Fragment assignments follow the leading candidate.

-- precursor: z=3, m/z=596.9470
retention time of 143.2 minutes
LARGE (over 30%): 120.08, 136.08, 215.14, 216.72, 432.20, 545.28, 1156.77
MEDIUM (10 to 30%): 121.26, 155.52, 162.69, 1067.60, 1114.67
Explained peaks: 432.20 (y3); 545.28 (y4); 215.14 (a2); 120.08 (imm(F)); 136.08 (imm(Y))
Potential peptides:
#1 EIAYFFTENEIC[Carbamidomethyl]PR, possible, 60%

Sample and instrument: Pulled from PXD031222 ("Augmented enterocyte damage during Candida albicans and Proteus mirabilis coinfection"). The study covers Candida albicans and Proteus mirabilis HI4320. The sample: strain: HI4320; medium: KBM cell culture medium; treatment: none (unconditioned medium); time: 5 h. Protease: trypsin. Source instrument: Q Exactive HF.